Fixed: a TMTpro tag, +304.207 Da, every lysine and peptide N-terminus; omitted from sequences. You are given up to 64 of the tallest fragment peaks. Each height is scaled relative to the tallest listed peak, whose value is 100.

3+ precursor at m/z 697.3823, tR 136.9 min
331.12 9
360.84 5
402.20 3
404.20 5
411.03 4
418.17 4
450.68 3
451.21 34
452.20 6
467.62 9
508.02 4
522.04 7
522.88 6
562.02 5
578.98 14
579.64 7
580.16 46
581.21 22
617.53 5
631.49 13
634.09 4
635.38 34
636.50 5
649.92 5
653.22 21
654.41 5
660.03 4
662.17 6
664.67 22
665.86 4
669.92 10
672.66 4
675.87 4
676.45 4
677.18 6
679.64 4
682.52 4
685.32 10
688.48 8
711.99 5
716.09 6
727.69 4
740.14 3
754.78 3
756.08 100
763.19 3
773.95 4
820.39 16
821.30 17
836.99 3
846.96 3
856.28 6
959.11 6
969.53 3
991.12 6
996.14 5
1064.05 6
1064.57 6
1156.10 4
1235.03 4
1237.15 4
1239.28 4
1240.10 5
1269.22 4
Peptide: ISEM[+15.9949]M[+15.9949]DIIQIEK (0.98)
Modifications: oxidation on M4 and oxidation on M5 | Elemental formula: C78[13C]14H158N16[15N]4O29S2 | Calculated monoisotopic mass: 2089.1296 Da | Precursor error: -2.2 ppm | Explained intensity: 51% | Bonds covered: 6 of 11 | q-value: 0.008
Annotated peaks: {"451.21": "y1+", "580.16": "y2+", "821.30": "y4+", "467.62": "y5++", "836.99": "y11++", "418.17": "b1+", "634.09": "b3+", "578.98": "b7++", "635.38": "b8++", "756.08": "b10++", "820.39": "b11++", "452.20": "y1+ M+1", "581.21": "y2+ M+1"}

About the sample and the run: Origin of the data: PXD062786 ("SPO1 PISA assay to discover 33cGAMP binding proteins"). The sample was taken from Bacillus phage SPO1. The study asks which proteins in Bacillus phage SPO1-infected cell lysate bind the bacterial immune signal 3′3′-cGAMP, as part of discovering the anti-CBASS protein Acb4. Lysates were incubated with buffer, 3′3′-cGAMP or 3′3′-cGG, heated across a temperature gradient, and the soluble proteins were compared by TMT-multiplexed proteome integral solubility alteration (PISA) proteomics. Infected lysate plus ligand (200 µM) heated 48–58 °C; soluble fraction reduced, alkylated, precipitated, trypsin/LysC digested, TMTpro 16-plex labelled, pooled, high-pH fractionated (6); Orbitrap Eclipse with FAIMS, 180-min nanoLC, SPS-MS3 quantification. Proteolytic enzyme: trypsin. Instrument: Orbitrap Eclipse, CID. Fragment masses are of low resolution, good to about 0.5 m/z.